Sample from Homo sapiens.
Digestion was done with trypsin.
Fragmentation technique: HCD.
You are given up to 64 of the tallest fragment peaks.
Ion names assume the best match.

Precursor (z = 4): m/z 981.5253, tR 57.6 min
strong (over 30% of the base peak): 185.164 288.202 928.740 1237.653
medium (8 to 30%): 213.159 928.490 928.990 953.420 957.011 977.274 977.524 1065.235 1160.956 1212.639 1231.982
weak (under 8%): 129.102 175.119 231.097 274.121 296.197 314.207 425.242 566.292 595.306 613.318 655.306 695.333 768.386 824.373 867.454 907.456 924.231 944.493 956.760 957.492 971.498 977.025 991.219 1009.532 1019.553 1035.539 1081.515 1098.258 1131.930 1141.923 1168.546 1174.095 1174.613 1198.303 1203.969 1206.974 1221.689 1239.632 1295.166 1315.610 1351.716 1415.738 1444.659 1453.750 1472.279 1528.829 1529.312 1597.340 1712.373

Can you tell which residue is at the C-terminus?
Arginine, symbol R.

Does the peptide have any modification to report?
No reportable modification.

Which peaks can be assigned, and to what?
175.12 y1, 185.16 a2, 213.16 b2, 231.10 int. TE, 288.20 y2, 296.20 b3-H2O, 314.21 b3, 425.24 b4-H2O, 566.29 y4, 613.32 b6-H2O, 695.33 y5, 824.37 y6, 867.45 b8, 907.46 y14++, 928.49 y30++++, 928.74 y30++++ M+1, 928.99 y30++++ M+2, 953.42 y7, 956.76 y31++++, 957.01 y31++++ M+1, 971.50 y15++, 977.03 p-H2O++++, 977.27 p-NH3++++, 977.52 p-NH3++++ M+1, 1019.55 y24+++, 1035.54 y16++, 1065.24 y25+++, 1081.52 y8, 1098.26 y26+++, 1131.93 y27+++, 1160.96 y28+++, 1168.55 y9, 1174.10 y18++, 1203.97 y29+++, 1212.64 b30+++, 1221.69 b11, 1237.65 y30+++, 1295.17 y20++, 1315.61 y10, 1351.72 y21++, 1415.74 y22++, 1444.66 y11, 1472.28 y23++, 1528.83 y24++, 1597.34 y25++

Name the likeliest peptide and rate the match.
VITESTVHLIQLLENYKKKLQEFSKEEEYDIR, probability 99%